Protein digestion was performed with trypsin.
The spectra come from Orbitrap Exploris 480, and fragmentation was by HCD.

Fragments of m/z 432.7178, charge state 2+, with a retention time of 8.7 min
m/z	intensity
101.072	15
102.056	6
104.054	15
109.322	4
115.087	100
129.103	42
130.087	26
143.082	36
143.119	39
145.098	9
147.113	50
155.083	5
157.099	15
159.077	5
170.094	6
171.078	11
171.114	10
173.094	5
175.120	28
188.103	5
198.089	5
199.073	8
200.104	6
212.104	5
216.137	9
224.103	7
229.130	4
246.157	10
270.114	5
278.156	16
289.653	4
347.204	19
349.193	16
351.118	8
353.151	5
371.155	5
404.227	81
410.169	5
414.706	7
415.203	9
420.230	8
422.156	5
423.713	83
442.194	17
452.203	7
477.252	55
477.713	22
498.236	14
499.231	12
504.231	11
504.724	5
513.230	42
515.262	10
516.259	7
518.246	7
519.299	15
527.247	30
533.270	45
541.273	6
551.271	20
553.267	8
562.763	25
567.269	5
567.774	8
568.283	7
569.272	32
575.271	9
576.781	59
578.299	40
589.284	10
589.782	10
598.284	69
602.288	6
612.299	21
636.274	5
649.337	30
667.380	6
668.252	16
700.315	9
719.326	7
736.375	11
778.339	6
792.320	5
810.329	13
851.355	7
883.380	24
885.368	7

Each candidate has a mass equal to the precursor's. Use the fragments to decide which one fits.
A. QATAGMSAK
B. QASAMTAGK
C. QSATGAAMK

Option C: QSATGAAMK.

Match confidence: high
What each peak is:
* 147.113 = y(1)
* 278.156 = y(2)
* 349.193 = y(3)
* 420.230 = y(4)
* 477.252 = y(5)
* 578.299 = y(6)
* 289.653 = y(6)^2+
* 649.337 = y(7)
* 736.375 = y(8)
* 129.103 = y(1)-H2O
* 130.087 = y(1)-NH3
* 198.089 = b(2)-H2O
* 199.073 = b(2)-NH3
* 270.114 = b(3)-NH3
* 371.155 = b(4)-NH3
* 498.236 = b(6)-H2O
* 569.272 = b(7)-H2O
* 700.315 = b(8)-H2O
* 101.072 = a(1)
* 188.103 = a(2)
* 423.713 = precursor-H2O^2+
* 200.104 = int(GAA)
* 104.054 = M immonium